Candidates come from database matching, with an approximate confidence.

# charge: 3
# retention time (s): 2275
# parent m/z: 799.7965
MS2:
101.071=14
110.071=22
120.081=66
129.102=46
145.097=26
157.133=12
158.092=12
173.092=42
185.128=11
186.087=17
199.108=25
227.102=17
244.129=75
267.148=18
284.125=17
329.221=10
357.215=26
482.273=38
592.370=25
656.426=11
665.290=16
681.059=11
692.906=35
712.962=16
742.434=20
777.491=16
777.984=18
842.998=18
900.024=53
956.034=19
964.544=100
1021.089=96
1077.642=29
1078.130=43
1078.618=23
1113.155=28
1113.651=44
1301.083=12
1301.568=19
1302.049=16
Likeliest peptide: TAALLENMELKPYRILVAVPR
P(correct): 99%
Mods: none; Elemental formula: C109H185N29O29S; Theoretical neutral mass: 2396.3614 Da; Mass error: +2.6 ppm; Matched intensity: 59%; Protein's organism: Akkermansia muciniphila; Measured neutral mass: 2396.368 Da
Peak assignments: 145.097 a2+, 157.133 AL-CO internal, 158.092 y1-NH3+, 173.092 b2+, 185.128 AL internal, 244.129 b3+, 329.221 a4+, 357.215 b4+, 592.370 y10++, 656.426 y11++, 712.962 y12++, 742.434 y19+++, 777.491 y13++, 842.998 y14++, 900.024 y15++, 956.034 y16-NH3++, 964.544 y16++, 1021.089 y17++, 1077.642 y18++, 1113.155 y19++, 1113.651 y19++ iso1

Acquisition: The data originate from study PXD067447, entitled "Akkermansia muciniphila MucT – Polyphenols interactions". The biological source of the sample is Akkermansia muciniphila ATCC BAA-835. Sample conditions: strain: MucT (ATCC BAA-835); material: cells; medium: basal medium; treatment: vehicle control; time: 21 h. The protease used was trypsin. Instrument = Orbitrap Exploris 480; fragmentation = HCD.